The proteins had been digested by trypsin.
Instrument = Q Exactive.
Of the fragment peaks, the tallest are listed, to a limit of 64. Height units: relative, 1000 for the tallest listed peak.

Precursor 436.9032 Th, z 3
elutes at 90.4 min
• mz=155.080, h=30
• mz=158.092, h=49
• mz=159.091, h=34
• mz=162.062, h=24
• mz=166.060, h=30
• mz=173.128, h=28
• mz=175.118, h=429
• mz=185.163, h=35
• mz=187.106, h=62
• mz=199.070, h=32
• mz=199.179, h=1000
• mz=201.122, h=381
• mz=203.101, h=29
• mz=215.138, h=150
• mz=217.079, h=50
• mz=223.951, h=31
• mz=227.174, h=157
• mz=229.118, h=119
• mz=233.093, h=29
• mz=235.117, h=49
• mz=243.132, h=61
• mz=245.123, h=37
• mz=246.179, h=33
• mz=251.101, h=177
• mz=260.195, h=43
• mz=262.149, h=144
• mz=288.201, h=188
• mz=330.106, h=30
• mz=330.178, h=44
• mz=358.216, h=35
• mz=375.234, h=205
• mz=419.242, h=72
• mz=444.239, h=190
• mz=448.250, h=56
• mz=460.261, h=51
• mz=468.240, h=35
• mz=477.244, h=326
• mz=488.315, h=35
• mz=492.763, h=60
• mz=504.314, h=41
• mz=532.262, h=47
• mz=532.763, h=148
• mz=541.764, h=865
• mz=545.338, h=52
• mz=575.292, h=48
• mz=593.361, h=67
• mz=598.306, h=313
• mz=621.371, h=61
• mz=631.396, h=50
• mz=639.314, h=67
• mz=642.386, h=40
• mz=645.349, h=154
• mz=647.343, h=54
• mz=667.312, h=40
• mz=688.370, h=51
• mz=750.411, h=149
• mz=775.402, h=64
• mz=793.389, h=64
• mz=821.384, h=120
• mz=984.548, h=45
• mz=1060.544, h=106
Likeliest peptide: LIESMAPGIISR, carrying a sodium ion in place of a proton (+21.982 Da) at an undetermined site [probable, 90%]
Annotation: 155.080 int(PG) | 158.092 y1-NH3 | 173.128 int(IS-CO) | 175.118 y1 | 199.179 a2 | 201.122 int(IS) | 227.174 b2 | 245.123 y2-NH3 | 262.149 y2 | 375.234 y3 | 488.315 y4 | 532.763 y10-H2O²⁺ | 541.764 y10²⁺ | 545.338 y5 | 598.306 y11²⁺ | 639.314 a6 | 642.386 y6 | 667.312 b6 | 793.389 a8 | 821.384 b8